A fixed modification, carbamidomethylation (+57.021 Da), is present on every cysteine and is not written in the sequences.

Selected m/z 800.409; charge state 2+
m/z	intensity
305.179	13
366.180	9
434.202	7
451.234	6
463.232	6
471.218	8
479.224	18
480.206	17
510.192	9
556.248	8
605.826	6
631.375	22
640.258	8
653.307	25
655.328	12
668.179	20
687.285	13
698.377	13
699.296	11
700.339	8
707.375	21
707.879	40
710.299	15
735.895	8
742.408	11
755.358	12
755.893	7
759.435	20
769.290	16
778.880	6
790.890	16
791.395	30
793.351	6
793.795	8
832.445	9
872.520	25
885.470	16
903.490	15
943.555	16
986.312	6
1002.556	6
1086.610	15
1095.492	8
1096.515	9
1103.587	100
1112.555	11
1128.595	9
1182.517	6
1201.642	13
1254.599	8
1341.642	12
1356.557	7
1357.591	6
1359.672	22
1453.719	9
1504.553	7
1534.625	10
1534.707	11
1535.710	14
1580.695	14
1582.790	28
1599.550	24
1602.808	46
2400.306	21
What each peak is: y3 (305.179) | b5-18 (479.224) | b5-17 (480.206) | y6 (631.375) | y13-18^2 (698.377) | y13^2 (707.375) | b7-18 (710.299) | y14^2 (735.895) | y7-17 (742.408) | y7 (759.435) | y8 (872.520) | y9 (943.555) | y10 (1103.587) | b14 (1453.719)
Leading candidate: EGPNVCALQQVVGTK 0.99
Elemental formula: C67H114N20O23S | Bond coverage: 9 of 14 | Neutral mass: 1598.803 Da | Order taken from the database: P3-V5, Q10-V12, G13-T14

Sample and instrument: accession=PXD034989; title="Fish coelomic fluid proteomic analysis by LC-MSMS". Enzymatic digestion was performed using trypsin. Which instrument? timsTOF Pro.